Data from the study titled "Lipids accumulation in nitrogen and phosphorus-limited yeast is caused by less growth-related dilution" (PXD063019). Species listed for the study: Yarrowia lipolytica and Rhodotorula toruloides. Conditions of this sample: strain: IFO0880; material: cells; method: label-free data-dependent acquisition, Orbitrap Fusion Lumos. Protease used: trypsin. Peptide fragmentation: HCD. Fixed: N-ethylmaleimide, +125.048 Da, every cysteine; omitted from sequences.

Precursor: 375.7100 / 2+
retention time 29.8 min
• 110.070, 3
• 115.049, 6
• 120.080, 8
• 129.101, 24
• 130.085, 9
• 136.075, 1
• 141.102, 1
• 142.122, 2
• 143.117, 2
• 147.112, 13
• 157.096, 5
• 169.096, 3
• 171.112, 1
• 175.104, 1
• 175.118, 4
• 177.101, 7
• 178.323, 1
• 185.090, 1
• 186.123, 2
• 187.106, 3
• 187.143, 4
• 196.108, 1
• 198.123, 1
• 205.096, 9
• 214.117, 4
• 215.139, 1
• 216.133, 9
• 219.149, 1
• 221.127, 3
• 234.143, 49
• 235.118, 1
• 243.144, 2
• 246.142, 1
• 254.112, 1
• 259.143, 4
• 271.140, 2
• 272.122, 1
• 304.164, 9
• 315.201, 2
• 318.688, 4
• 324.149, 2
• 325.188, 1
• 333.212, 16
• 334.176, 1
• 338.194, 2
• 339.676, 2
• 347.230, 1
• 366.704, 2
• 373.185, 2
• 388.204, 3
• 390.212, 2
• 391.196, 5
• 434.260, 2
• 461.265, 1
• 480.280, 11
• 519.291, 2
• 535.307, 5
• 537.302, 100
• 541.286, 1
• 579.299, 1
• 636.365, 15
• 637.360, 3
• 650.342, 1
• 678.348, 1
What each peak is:
mz,ion
147.112,y1
234.143,y2
333.212,y3
480.280,y4
537.302,y5
636.365,y6
318.688,y6^2+
115.049,b2
214.117,b3
271.140,b4
129.101,y1-18
130.085,y1-17
216.133,y2-18
315.201,y3-18
519.291,y5-18
338.194,y7-18^2+
196.108,b3-18
186.123,a3
243.144,a4
366.704,p-18^2+
157.096,internal GV
169.096,internal VS-18
177.101,internal GF-28
187.106,internal VS
205.096,internal GF
304.164,internal VGF
334.176,internal FVS
391.196,internal GFVS
120.080,F immonium
Candidate: GGVGFVSK, probability 99%
PTMs: none | Elemental formula: C34H55N9O10 | Share of listed intensity explained: 83% | Neutral mass: 749.405 Da | Residues whose order the peaks leave open: none